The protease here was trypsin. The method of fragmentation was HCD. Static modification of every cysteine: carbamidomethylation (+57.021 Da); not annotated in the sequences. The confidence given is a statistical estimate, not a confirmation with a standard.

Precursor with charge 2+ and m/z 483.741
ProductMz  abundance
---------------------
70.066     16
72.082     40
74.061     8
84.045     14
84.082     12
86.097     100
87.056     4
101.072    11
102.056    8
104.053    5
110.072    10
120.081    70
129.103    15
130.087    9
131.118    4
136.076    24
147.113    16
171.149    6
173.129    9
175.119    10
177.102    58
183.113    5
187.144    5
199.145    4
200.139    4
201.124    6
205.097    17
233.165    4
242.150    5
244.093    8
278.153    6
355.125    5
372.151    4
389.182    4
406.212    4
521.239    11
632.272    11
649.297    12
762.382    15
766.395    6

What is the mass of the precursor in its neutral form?
965.467 Da, where the mass equals 2 times (m/z − 1.00728).

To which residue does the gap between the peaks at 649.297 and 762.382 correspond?
Measured gap 113.085 versus residue mass 113.084: a match to leucine or isoleucine (L/I).

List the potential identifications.
GFLQDQMK
Confidence: confident, 99%

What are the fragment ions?
  147.113 y(1)
  278.153 y(2)
  406.212 y(3)
  521.239 y(4)
  649.297 y(5)
  762.382 y(6)
  205.097 b(2)
  129.103 y(1)-H2O
  130.087 y(1)-NH3
  389.182 y(3)-NH3
  632.272 y(5)-NH3
  177.102 a(2)
  242.150 int(LQ)
  244.093 int(QD)
  372.151 int(QDQ)
  84.045 immonium Q-NH3
  84.082 immonium K-NH3
  86.097 immonium L/I
  101.072 immonium Q
  104.053 immonium M
  120.081 immonium F

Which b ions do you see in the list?
b2.

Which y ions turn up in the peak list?
y1, y2, y3, y4, y5 and y6.

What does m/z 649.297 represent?
m/z: 649.297 | Ion: y(5) | Description: the last 5 residues (QDQMK), charge 1+